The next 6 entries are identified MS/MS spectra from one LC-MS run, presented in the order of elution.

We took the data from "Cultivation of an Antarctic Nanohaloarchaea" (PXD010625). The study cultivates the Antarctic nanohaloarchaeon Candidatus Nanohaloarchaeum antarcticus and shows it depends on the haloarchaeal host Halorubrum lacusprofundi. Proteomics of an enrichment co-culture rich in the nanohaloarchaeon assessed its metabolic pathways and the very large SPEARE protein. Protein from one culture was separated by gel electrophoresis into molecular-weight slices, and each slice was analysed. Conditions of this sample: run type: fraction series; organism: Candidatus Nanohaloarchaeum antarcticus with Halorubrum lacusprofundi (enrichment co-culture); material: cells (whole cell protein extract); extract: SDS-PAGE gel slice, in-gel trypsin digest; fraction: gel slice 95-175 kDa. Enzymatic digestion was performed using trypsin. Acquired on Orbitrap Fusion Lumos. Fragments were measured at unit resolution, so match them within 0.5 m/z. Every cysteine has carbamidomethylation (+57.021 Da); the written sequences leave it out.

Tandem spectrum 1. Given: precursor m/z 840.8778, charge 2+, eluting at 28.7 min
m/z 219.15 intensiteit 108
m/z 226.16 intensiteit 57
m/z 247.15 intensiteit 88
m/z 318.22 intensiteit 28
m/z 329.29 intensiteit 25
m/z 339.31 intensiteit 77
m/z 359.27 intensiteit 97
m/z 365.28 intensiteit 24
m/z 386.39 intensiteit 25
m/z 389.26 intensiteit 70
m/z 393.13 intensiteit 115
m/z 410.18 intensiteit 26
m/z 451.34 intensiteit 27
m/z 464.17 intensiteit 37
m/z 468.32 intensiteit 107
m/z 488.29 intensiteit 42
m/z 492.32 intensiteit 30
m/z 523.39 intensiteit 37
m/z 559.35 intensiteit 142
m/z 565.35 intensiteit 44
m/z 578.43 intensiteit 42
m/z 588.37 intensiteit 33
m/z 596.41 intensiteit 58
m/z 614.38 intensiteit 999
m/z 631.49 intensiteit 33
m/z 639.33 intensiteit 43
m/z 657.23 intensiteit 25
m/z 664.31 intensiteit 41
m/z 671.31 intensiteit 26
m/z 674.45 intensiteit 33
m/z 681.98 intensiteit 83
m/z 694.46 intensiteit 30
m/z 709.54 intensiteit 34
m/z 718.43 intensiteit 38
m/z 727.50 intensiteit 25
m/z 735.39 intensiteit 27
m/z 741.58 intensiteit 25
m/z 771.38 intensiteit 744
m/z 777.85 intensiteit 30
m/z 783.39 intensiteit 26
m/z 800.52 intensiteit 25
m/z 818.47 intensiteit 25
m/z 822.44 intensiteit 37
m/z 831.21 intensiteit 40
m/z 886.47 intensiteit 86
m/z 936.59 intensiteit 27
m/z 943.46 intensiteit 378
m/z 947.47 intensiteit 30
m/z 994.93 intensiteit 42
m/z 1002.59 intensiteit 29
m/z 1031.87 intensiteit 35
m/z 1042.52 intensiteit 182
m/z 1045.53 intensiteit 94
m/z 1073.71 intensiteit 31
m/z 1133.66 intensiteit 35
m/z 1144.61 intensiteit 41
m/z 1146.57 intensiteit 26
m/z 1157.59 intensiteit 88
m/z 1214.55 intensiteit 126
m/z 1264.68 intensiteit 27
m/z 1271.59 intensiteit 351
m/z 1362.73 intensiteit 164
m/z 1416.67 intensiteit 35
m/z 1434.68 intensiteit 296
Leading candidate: FVYGGDVGDPDAEPSR
Chance of being right: 0.99
Neutral mass: 1679.741 Da; Residues the ladder does not order: F1-V2, P14-R16
Assignments:
m/z 219.15 intensiteit 108 [a2]
m/z 226.16 intensiteit 57 [?]
m/z 247.15 intensiteit 88 [b2]
m/z 318.22 intensiteit 28 [?]
m/z 329.29 intensiteit 25 [?]
m/z 339.31 intensiteit 77 [?]
m/z 359.27 intensiteit 97 [y3]
m/z 365.28 intensiteit 24 [?]
m/z 386.39 intensiteit 25 [?]
m/z 389.26 intensiteit 70 [?]
m/z 393.13 intensiteit 115 [?]
m/z 410.18 intensiteit 26 [b3]
m/z 451.34 intensiteit 27 [?]
m/z 464.17 intensiteit 37 [?]
m/z 468.32 intensiteit 107 [?]
m/z 488.29 intensiteit 42 [y4]
m/z 492.32 intensiteit 30 [?]
m/z 523.39 intensiteit 37 [?]
m/z 559.35 intensiteit 142 [y5]
m/z 565.35 intensiteit 44 [?]
m/z 578.43 intensiteit 42 [?]
m/z 588.37 intensiteit 33 [?]
m/z 596.41 intensiteit 58 [?]
m/z 614.38 intensiteit 999 [?]
m/z 631.49 intensiteit 33 [?]
m/z 639.33 intensiteit 43 [b6]
m/z 657.23 intensiteit 25 [y6-17]
m/z 664.31 intensiteit 41 [?]
m/z 671.31 intensiteit 26 [?]
m/z 674.45 intensiteit 33 [y6]
m/z 681.98 intensiteit 83 [?]
m/z 694.46 intensiteit 30 [?]
m/z 709.54 intensiteit 34 [?]
m/z 718.43 intensiteit 38 [?]
m/z 727.50 intensiteit 25 [?]
m/z 735.39 intensiteit 27 [?]
m/z 741.58 intensiteit 25 [?]
m/z 771.38 intensiteit 744 [y7]
m/z 777.85 intensiteit 30 [?]
m/z 783.39 intensiteit 26 [?]
m/z 800.52 intensiteit 25 [?]
m/z 818.47 intensiteit 25 [?]
m/z 822.44 intensiteit 37 [?]
m/z 831.21 intensiteit 40 [?]
m/z 886.47 intensiteit 86 [y8]
m/z 936.59 intensiteit 27 [?]
m/z 943.46 intensiteit 378 [y9]
m/z 947.47 intensiteit 30 [?]
m/z 994.93 intensiteit 42 [?]
m/z 1002.59 intensiteit 29 [?]
m/z 1031.87 intensiteit 35 [?]
m/z 1042.52 intensiteit 182 [y10]
m/z 1045.53 intensiteit 94 [?]
m/z 1073.71 intensiteit 31 [?]
m/z 1133.66 intensiteit 35 [?]
m/z 1144.61 intensiteit 41 [?]
m/z 1146.57 intensiteit 26 [?]
m/z 1157.59 intensiteit 88 [y11]
m/z 1214.55 intensiteit 126 [y12]
m/z 1264.68 intensiteit 27 [?]
m/z 1271.59 intensiteit 351 [y13]
m/z 1362.73 intensiteit 164 [?]
m/z 1416.67 intensiteit 35 [y14-18]
m/z 1434.68 intensiteit 296 [y14]

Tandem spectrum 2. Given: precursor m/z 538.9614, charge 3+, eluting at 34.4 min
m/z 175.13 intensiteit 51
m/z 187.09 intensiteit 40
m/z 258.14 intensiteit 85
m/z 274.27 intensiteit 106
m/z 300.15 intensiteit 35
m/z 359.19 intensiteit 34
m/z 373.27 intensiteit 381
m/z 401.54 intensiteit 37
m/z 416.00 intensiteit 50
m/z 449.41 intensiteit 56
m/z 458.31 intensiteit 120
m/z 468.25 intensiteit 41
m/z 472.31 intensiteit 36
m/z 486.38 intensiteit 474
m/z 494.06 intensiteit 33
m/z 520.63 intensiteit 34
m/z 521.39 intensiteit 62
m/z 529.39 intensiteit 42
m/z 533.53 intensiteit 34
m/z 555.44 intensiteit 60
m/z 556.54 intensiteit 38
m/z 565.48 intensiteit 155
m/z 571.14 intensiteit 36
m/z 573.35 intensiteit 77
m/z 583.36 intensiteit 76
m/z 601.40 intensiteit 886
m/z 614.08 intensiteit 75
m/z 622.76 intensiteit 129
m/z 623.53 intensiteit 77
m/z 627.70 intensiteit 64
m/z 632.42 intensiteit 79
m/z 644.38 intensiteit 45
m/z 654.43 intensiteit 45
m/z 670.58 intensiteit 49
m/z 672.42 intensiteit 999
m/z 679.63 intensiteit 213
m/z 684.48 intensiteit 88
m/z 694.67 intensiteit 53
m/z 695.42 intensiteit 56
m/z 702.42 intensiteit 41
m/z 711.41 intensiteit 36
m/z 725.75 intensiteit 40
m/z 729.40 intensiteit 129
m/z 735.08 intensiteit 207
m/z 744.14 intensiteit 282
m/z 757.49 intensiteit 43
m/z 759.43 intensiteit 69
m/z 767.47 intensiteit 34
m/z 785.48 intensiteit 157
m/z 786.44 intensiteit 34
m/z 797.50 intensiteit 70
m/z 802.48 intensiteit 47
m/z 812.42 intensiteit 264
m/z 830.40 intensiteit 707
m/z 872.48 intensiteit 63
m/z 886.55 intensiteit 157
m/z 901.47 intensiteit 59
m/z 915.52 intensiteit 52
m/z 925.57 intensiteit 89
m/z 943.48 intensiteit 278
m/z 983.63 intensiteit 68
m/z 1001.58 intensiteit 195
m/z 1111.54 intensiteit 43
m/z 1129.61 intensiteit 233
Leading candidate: GAELDKDTLADLVVR
Chance of being right: 0.99
Neutral mass: 1613.862 Da; Residues the ladder does not order: G1-A2, D5-K6
Assignments:
m/z 175.13 intensiteit 51 [y1]
m/z 187.09 intensiteit 40 [?]
m/z 258.14 intensiteit 85 [b3]
m/z 274.27 intensiteit 106 [y2]
m/z 300.15 intensiteit 35 [?]
m/z 359.19 intensiteit 34 [?]
m/z 373.27 intensiteit 381 [y3]
m/z 401.54 intensiteit 37 [?]
m/z 416.00 intensiteit 50 [?]
m/z 449.41 intensiteit 56 [?]
m/z 458.31 intensiteit 120 [a5]
m/z 468.25 intensiteit 41 [?]
m/z 472.31 intensiteit 36 [b9^2]
m/z 486.38 intensiteit 474 [y4]
m/z 494.06 intensiteit 33 [?]
m/z 520.63 intensiteit 34 [?]
m/z 521.39 intensiteit 62 [?]
m/z 529.39 intensiteit 42 [?]
m/z 533.53 intensiteit 34 [?]
m/z 555.44 intensiteit 60 [?]
m/z 556.54 intensiteit 38 [?]
m/z 565.48 intensiteit 155 [y10^2 or b11^2]
m/z 571.14 intensiteit 36 [?]
m/z 573.35 intensiteit 77 [?]
m/z 583.36 intensiteit 76 [y5-18]
m/z 601.40 intensiteit 886 [y5]
m/z 614.08 intensiteit 75 [?]
m/z 622.76 intensiteit 129 [y11^2]
m/z 623.53 intensiteit 77 [?]
m/z 627.70 intensiteit 64 [?]
m/z 632.42 intensiteit 79 [?]
m/z 644.38 intensiteit 45 [?]
m/z 654.43 intensiteit 45 [y6-18]
m/z 670.58 intensiteit 49 [?]
m/z 672.42 intensiteit 999 [y6]
m/z 679.63 intensiteit 213 [y12^2]
m/z 684.48 intensiteit 88 [?]
m/z 694.67 intensiteit 53 [?]
m/z 695.42 intensiteit 56 [?]
m/z 702.42 intensiteit 41 [?]
m/z 711.41 intensiteit 36 [?]
m/z 725.75 intensiteit 40 [?]
m/z 729.40 intensiteit 129 [b7]
m/z 735.08 intensiteit 207 [y13-18^2]
m/z 744.14 intensiteit 282 [y13^2]
m/z 757.49 intensiteit 43 [?]
m/z 759.43 intensiteit 69 [?]
m/z 767.47 intensiteit 34 [y7-18]
m/z 785.48 intensiteit 157 [y7]
m/z 786.44 intensiteit 34 [y7 iso1]
m/z 797.50 intensiteit 70 [?]
m/z 802.48 intensiteit 47 [?]
m/z 812.42 intensiteit 264 [b8-18]
m/z 830.40 intensiteit 707 [b8]
m/z 872.48 intensiteit 63 [?]
m/z 886.55 intensiteit 157 [y8]
m/z 901.47 intensiteit 59 [?]
m/z 915.52 intensiteit 52 [?]
m/z 925.57 intensiteit 89 [b9-18]
m/z 943.48 intensiteit 278 [b9]
m/z 983.63 intensiteit 68 [?]
m/z 1001.58 intensiteit 195 [y9]
m/z 1111.54 intensiteit 43 [?]
m/z 1129.61 intensiteit 233 [y10 or b11]

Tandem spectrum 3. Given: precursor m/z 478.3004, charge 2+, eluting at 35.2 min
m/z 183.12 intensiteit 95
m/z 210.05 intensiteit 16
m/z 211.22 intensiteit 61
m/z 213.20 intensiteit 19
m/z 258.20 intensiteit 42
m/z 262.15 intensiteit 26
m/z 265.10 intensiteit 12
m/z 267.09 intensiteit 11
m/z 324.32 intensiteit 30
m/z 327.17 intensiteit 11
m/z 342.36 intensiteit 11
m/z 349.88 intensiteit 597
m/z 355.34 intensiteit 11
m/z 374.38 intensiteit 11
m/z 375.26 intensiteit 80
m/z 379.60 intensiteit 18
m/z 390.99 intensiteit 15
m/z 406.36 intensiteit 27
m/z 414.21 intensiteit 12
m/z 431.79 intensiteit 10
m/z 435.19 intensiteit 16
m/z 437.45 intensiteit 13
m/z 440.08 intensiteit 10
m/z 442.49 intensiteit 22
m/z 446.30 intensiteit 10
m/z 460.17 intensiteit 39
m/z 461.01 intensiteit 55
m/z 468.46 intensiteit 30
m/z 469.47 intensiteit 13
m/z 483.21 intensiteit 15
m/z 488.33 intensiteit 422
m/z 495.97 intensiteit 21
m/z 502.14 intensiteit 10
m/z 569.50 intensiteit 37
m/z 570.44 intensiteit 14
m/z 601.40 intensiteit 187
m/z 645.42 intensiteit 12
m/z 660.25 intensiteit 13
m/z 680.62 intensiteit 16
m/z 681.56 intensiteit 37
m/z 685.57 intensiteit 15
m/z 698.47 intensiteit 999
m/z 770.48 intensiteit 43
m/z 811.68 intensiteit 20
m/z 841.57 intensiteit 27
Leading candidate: SGLPILLSR
Chance of being right: 0.99
Neutral mass: 954.586 Da; Residues the ladder does not order: S1-G2, S8-R9
Assignments:
m/z 183.12 intensiteit 95 [?]
m/z 210.05 intensiteit 16 [?]
m/z 211.22 intensiteit 61 [?]
m/z 213.20 intensiteit 19 [?]
m/z 258.20 intensiteit 42 [b3]
m/z 262.15 intensiteit 26 [y2]
m/z 265.10 intensiteit 12 [?]
m/z 267.09 intensiteit 11 [?]
m/z 324.32 intensiteit 30 [?]
m/z 327.17 intensiteit 11 [?]
m/z 342.36 intensiteit 11 [?]
m/z 349.88 intensiteit 597 [y6^2]
m/z 355.34 intensiteit 11 [?]
m/z 374.38 intensiteit 11 [?]
m/z 375.26 intensiteit 80 [y3]
m/z 379.60 intensiteit 18 [?]
m/z 390.99 intensiteit 15 [?]
m/z 406.36 intensiteit 27 [y7^2]
m/z 414.21 intensiteit 12 [?]
m/z 431.79 intensiteit 10 [?]
m/z 435.19 intensiteit 16 [?]
m/z 437.45 intensiteit 13 [?]
m/z 440.08 intensiteit 10 [?]
m/z 442.49 intensiteit 22 [?]
m/z 446.30 intensiteit 10 [?]
m/z 460.17 intensiteit 39 [?]
m/z 461.01 intensiteit 55 [?]
m/z 468.46 intensiteit 30 [b5]
m/z 469.47 intensiteit 13 [?]
m/z 483.21 intensiteit 15 [?]
m/z 488.33 intensiteit 422 [y4]
m/z 495.97 intensiteit 21 [?]
m/z 502.14 intensiteit 10 [?]
m/z 569.50 intensiteit 37 [?]
m/z 570.44 intensiteit 14 [?]
m/z 601.40 intensiteit 187 [y5]
m/z 645.42 intensiteit 12 [?]
m/z 660.25 intensiteit 13 [?]
m/z 680.62 intensiteit 16 [?]
m/z 681.56 intensiteit 37 [y6-17]
m/z 685.57 intensiteit 15 [?]
m/z 698.47 intensiteit 999 [y6]
m/z 770.48 intensiteit 43 [?]
m/z 811.68 intensiteit 20 [?]
m/z 841.57 intensiteit 27 [?]

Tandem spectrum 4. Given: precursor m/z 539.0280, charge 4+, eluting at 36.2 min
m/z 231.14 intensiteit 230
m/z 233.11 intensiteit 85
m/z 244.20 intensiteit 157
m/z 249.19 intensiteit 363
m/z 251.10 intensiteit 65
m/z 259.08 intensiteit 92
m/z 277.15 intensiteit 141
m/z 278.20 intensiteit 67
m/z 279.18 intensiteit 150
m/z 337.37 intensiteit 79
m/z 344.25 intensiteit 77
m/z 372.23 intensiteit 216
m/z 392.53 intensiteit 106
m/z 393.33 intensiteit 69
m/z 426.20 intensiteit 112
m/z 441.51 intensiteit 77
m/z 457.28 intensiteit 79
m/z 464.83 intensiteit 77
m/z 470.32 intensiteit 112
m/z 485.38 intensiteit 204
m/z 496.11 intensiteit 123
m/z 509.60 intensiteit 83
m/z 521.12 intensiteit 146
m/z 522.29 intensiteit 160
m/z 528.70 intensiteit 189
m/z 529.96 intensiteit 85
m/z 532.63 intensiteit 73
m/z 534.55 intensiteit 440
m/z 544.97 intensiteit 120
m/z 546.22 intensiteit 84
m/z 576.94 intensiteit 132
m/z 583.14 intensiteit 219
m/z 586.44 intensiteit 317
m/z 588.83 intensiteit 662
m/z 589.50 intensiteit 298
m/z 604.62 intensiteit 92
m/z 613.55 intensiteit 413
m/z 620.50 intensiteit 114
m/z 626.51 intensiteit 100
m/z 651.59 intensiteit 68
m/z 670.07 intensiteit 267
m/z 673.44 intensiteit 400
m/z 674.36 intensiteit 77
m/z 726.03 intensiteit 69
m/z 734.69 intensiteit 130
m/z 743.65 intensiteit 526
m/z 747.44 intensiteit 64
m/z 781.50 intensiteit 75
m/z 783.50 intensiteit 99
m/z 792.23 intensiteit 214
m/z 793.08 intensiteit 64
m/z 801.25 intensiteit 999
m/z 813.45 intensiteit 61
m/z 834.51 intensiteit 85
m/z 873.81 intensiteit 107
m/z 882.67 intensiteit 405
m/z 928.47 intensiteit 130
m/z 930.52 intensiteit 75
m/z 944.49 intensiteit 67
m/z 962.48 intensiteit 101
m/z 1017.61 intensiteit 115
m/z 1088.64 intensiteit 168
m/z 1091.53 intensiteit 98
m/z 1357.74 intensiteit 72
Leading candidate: EFLYDFLHASQESTIKPK
Chance of being right: 0.99
Neutral mass: 2152.083 Da; Residues the ladder does not order: E1-F2, Q11-E12, I15-K16, P17-K18
Assignments:
m/z 231.14 intensiteit 230 [?]
m/z 233.11 intensiteit 85 [?]
m/z 244.20 intensiteit 157 [y2]
m/z 249.19 intensiteit 363 [a2]
m/z 251.10 intensiteit 65 [?]
m/z 259.08 intensiteit 92 [b2-18]
m/z 277.15 intensiteit 141 [b2]
m/z 278.20 intensiteit 67 [?]
m/z 279.18 intensiteit 150 [?]
m/z 337.37 intensiteit 79 [y6^2]
m/z 344.25 intensiteit 77 [?]
m/z 372.23 intensiteit 216 [y3 or b3-18]
m/z 392.53 intensiteit 106 [?]
m/z 393.33 intensiteit 69 [?]
m/z 426.20 intensiteit 112 [?]
m/z 441.51 intensiteit 77 [?]
m/z 457.28 intensiteit 79 [?]
m/z 464.83 intensiteit 77 [b7^2]
m/z 470.32 intensiteit 112 [?]
m/z 485.38 intensiteit 204 [y4]
m/z 496.11 intensiteit 123 [y13^3]
m/z 509.60 intensiteit 83 [y9^2]
m/z 521.12 intensiteit 146 [?]
m/z 522.29 intensiteit 160 [?]
m/z 528.70 intensiteit 189 [?]
m/z 529.96 intensiteit 85 [?]
m/z 532.63 intensiteit 73 [?]
m/z 534.55 intensiteit 440 [?]
m/z 544.97 intensiteit 120 [y10^2]
m/z 546.22 intensiteit 84 [?]
m/z 576.94 intensiteit 132 [?]
m/z 583.14 intensiteit 219 [?]
m/z 586.44 intensiteit 317 [y5]
m/z 588.83 intensiteit 662 [y15^3]
m/z 589.50 intensiteit 298 [?]
m/z 604.62 intensiteit 92 [?]
m/z 613.55 intensiteit 413 [y11^2]
m/z 620.50 intensiteit 114 [?]
m/z 626.51 intensiteit 100 [y16^3]
m/z 651.59 intensiteit 68 [?]
m/z 670.07 intensiteit 267 [y12^2]
m/z 673.44 intensiteit 400 [y6]
m/z 674.36 intensiteit 77 [y6 iso1]
m/z 726.03 intensiteit 69 [?]
m/z 734.69 intensiteit 130 [?]
m/z 743.65 intensiteit 526 [y13^2]
m/z 747.44 intensiteit 64 [?]
m/z 781.50 intensiteit 75 [?]
m/z 783.50 intensiteit 99 [?]
m/z 792.23 intensiteit 214 [?]
m/z 793.08 intensiteit 64 [?]
m/z 801.25 intensiteit 999 [y14^2]
m/z 813.45 intensiteit 61 [?]
m/z 834.51 intensiteit 85 [?]
m/z 873.81 intensiteit 107 [?]
m/z 882.67 intensiteit 405 [y15^2]
m/z 928.47 intensiteit 130 [b7]
m/z 930.52 intensiteit 75 [y8]
m/z 944.49 intensiteit 67 [?]
m/z 962.48 intensiteit 101 [?]
m/z 1017.61 intensiteit 115 [y9]
m/z 1088.64 intensiteit 168 [y10]
m/z 1091.53 intensiteit 98 [?]
m/z 1357.74 intensiteit 72 [?]

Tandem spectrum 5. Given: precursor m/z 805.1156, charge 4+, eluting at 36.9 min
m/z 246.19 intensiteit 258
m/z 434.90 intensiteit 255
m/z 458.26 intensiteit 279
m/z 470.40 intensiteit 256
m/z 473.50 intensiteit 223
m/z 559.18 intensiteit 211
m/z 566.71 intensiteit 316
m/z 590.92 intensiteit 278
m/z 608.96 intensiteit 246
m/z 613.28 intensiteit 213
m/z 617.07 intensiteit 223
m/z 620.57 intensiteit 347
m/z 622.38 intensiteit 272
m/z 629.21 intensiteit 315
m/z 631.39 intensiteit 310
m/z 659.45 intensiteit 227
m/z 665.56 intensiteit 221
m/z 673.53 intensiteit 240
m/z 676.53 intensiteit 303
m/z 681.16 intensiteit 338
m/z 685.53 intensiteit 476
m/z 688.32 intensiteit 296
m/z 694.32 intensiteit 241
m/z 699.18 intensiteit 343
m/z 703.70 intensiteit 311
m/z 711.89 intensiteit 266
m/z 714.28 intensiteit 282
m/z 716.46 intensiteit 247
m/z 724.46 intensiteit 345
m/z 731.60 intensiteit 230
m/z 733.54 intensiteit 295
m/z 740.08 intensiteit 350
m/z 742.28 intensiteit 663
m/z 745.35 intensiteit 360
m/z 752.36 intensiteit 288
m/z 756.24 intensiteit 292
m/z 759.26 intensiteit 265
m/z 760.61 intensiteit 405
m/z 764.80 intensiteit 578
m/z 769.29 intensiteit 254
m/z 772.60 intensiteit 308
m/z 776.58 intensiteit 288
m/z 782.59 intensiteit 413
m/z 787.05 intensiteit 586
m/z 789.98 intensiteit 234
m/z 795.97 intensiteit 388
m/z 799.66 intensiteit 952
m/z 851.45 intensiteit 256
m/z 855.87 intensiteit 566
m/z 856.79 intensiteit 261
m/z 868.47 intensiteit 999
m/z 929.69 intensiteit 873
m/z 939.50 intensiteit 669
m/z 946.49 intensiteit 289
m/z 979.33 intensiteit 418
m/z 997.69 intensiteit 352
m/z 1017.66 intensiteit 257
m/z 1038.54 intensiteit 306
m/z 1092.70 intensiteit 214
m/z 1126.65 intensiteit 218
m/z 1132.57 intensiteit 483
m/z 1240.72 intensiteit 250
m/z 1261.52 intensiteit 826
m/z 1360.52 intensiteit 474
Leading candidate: MMHSAADSDADEVFLDLEDSVAPNAKPDAR
Chance of being right: 0.99
Neutral mass: 3216.433 Da; Residues the ladder does not order: M1-A6, D7-D9, A10-D11, D16-L17, D19-S20, P23-K26, P27-D28, A29-R30
Assignments:
m/z 246.19 intensiteit 258 [y2]
m/z 434.90 intensiteit 255 [y8^2]
m/z 458.26 intensiteit 279 [y4]
m/z 470.40 intensiteit 256 [y9^2]
m/z 473.50 intensiteit 223 [?]
m/z 559.18 intensiteit 211 [?]
m/z 566.71 intensiteit 316 [b11^2]
m/z 590.92 intensiteit 278 [?]
m/z 608.96 intensiteit 246 [?]
m/z 613.28 intensiteit 213 [?]
m/z 617.07 intensiteit 223 [?]
m/z 620.57 intensiteit 347 [?]
m/z 622.38 intensiteit 272 [?]
m/z 629.21 intensiteit 315 [b6]
m/z 631.39 intensiteit 310 [b12^2]
m/z 659.45 intensiteit 227 [?]
m/z 665.56 intensiteit 221 [?]
m/z 673.53 intensiteit 240 [?]
m/z 676.53 intensiteit 303 [?]
m/z 681.16 intensiteit 338 [?]
m/z 685.53 intensiteit 476 [y13^2]
m/z 688.32 intensiteit 296 [?]
m/z 694.32 intensiteit 241 [?]
m/z 699.18 intensiteit 343 [?]
m/z 703.70 intensiteit 311 [?]
m/z 711.89 intensiteit 266 [?]
m/z 714.28 intensiteit 282 [?]
m/z 716.46 intensiteit 247 [?]
m/z 724.46 intensiteit 345 [?]
m/z 731.60 intensiteit 230 [?]
m/z 733.54 intensiteit 295 [?]
m/z 740.08 intensiteit 350 [?]
m/z 742.28 intensiteit 663 [?]
m/z 745.35 intensiteit 360 [?]
m/z 752.36 intensiteit 288 [?]
m/z 756.24 intensiteit 292 [?]
m/z 759.26 intensiteit 265 [?]
m/z 760.61 intensiteit 405 [?]
m/z 764.80 intensiteit 578 [?]
m/z 769.29 intensiteit 254 [?]
m/z 772.60 intensiteit 308 [?]
m/z 776.58 intensiteit 288 [?]
m/z 782.59 intensiteit 413 [?]
m/z 787.05 intensiteit 586 [?]
m/z 789.98 intensiteit 234 [?]
m/z 795.97 intensiteit 388 [?]
m/z 799.66 intensiteit 952 [y15^2]
m/z 851.45 intensiteit 256 [y8-17]
m/z 855.87 intensiteit 566 [y16^2]
m/z 856.79 intensiteit 261 [?]
m/z 868.47 intensiteit 999 [y8]
m/z 929.69 intensiteit 873 [y17^2]
m/z 939.50 intensiteit 669 [y9]
m/z 946.49 intensiteit 289 [b9]
m/z 979.33 intensiteit 418 [y18^2]
m/z 997.69 intensiteit 352 [?]
m/z 1017.66 intensiteit 257 [?]
m/z 1038.54 intensiteit 306 [y10]
m/z 1092.70 intensiteit 214 [?]
m/z 1126.65 intensiteit 218 [?]
m/z 1132.57 intensiteit 483 [?]
m/z 1240.72 intensiteit 250 [y12]
m/z 1261.52 intensiteit 826 [b12]
m/z 1360.52 intensiteit 474 [b13]

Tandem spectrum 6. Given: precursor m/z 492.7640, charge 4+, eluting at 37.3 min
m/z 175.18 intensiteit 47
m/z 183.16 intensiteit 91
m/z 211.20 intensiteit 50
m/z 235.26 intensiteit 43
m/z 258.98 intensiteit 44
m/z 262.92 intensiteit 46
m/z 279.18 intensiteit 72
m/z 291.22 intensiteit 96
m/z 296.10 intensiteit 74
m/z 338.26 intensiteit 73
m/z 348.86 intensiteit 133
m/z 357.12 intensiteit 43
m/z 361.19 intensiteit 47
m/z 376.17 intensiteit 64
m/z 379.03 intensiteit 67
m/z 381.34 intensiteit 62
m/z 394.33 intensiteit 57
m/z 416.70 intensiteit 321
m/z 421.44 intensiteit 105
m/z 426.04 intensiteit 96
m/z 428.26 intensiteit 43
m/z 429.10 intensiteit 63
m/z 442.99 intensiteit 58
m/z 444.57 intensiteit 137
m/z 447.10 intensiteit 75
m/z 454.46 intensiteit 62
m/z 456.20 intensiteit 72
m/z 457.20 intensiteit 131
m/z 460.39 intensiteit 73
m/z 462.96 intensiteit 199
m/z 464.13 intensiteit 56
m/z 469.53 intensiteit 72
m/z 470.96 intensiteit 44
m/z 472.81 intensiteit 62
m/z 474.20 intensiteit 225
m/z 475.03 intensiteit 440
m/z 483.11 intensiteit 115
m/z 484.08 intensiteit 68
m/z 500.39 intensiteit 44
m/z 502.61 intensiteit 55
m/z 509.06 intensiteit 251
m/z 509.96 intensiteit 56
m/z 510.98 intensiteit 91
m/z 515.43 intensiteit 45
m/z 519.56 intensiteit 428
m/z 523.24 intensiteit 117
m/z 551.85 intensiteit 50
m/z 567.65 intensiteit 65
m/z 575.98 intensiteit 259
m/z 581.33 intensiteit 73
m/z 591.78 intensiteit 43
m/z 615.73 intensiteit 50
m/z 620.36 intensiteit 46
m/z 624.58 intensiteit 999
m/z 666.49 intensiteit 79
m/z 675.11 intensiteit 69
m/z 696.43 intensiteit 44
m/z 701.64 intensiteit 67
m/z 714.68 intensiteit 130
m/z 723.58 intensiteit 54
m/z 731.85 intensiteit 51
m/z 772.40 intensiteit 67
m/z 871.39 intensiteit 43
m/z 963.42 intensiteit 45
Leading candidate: YDFPPTPLLLDDLHRR
Chance of being right: 0.99
Neutral mass: 1967.027 Da; Residues the ladder does not order: Y1-D2, L10-D11, L13-R15
Assignments:
m/z 175.18 intensiteit 47 [y1]
m/z 183.16 intensiteit 91 [?]
m/z 211.20 intensiteit 50 [?]
m/z 235.26 intensiteit 43 [?]
m/z 258.98 intensiteit 44 [?]
m/z 262.92 intensiteit 46 [?]
m/z 279.18 intensiteit 72 [b2]
m/z 291.22 intensiteit 96 [y4^2]
m/z 296.10 intensiteit 74 [?]
m/z 338.26 intensiteit 73 [?]
m/z 348.86 intensiteit 133 [y5^2]
m/z 357.12 intensiteit 43 [?]
m/z 361.19 intensiteit 47 [?]
m/z 376.17 intensiteit 64 [?]
m/z 379.03 intensiteit 67 [?]
m/z 381.34 intensiteit 62 [?]
m/z 394.33 intensiteit 57 [?]
m/z 416.70 intensiteit 321 [y10^3]
m/z 421.44 intensiteit 105 [?]
m/z 426.04 intensiteit 96 [b3]
m/z 428.26 intensiteit 43 [?]
m/z 429.10 intensiteit 63 [?]
m/z 442.99 intensiteit 58 [?]
m/z 444.57 intensiteit 137 [y11-18^3 or y11-17^3]
m/z 447.10 intensiteit 75 [?]
m/z 454.46 intensiteit 62 [?]
m/z 456.20 intensiteit 72 [?]
m/z 457.20 intensiteit 131 [b8-18^2]
m/z 460.39 intensiteit 73 [?]
m/z 462.96 intensiteit 199 [y7^2]
m/z 464.13 intensiteit 56 [?]
m/z 469.53 intensiteit 72 [?]
m/z 470.96 intensiteit 44 [?]
m/z 472.81 intensiteit 62 [?]
m/z 474.20 intensiteit 225 [?]
m/z 475.03 intensiteit 440 [?]
m/z 483.11 intensiteit 115 [?]
m/z 484.08 intensiteit 68 [?]
m/z 500.39 intensiteit 44 [?]
m/z 502.61 intensiteit 55 [?]
m/z 509.06 intensiteit 251 [?]
m/z 509.96 intensiteit 56 [?]
m/z 510.98 intensiteit 91 [?]
m/z 515.43 intensiteit 45 [?]
m/z 519.56 intensiteit 428 [y8^2]
m/z 523.24 intensiteit 117 [b4]
m/z 551.85 intensiteit 50 [?]
m/z 567.65 intensiteit 65 [?]
m/z 575.98 intensiteit 259 [y9^2]
m/z 581.33 intensiteit 73 [y4]
m/z 591.78 intensiteit 43 [?]
m/z 615.73 intensiteit 50 [?]
m/z 620.36 intensiteit 46 [b5]
m/z 624.58 intensiteit 999 [y10^2]
m/z 666.49 intensiteit 79 [?]
m/z 675.11 intensiteit 69 [y11^2]
m/z 696.43 intensiteit 44 [y5]
m/z 701.64 intensiteit 67 [?]
m/z 714.68 intensiteit 130 [?]
m/z 723.58 intensiteit 54 [y12^2]
m/z 731.85 intensiteit 51 [?]
m/z 772.40 intensiteit 67 [?]
m/z 871.39 intensiteit 43 [?]
m/z 963.42 intensiteit 45 [?]